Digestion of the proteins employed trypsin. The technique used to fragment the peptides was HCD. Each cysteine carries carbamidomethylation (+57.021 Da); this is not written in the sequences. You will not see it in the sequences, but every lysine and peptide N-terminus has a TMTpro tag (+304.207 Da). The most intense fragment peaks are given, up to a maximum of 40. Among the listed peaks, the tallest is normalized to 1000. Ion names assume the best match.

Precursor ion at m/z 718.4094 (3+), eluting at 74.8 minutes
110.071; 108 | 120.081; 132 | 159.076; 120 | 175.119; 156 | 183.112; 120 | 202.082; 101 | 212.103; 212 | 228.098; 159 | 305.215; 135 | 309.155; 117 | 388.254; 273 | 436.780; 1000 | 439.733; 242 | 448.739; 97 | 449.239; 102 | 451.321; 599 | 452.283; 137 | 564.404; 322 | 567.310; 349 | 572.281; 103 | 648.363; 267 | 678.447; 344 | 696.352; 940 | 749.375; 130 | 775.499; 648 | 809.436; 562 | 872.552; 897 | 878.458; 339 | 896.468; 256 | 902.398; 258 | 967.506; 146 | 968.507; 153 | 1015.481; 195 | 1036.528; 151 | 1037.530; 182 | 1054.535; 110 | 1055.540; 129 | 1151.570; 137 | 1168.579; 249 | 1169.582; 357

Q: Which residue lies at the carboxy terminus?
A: It is lysine (K).

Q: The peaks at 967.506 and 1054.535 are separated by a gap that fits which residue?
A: The separation is 87.029, consistent with serine (S) at residue mass 87.032.

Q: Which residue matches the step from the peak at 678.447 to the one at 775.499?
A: Delta = 97.052; match: proline (P) (residue mass 97.053).

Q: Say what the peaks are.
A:
ion	m/z
y1 +K	451.321
y2 +L	564.404
y3 +N	678.447
y4 +P	775.499
y4^2	388.254
y5 +P	872.552
y5^2	436.780
b1 +F	452.283
b2 +D	567.310
b3 +E	696.352
b4 +L	809.436
b5 +S	896.468
b6 +A	967.506
b7 +S	1054.535
b8 +N	1168.579
b5-18	878.458
b7-18	1036.528
int(SA)	159.076
int(SN)	202.082
int(PN)	212.103
int(PPN)	309.155
imm F	120.081
intact tag	305.215
b6 M+1	968.507
b7-18 M+1	1037.530
b7 M+1	1055.540
b8 M+1	1169.582

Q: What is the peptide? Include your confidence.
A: FDELSASNLPPNLK - 99%

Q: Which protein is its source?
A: Large ribosomal subunit protein mL50 (MRPL50, Q8N5N7), residues 140 to 153.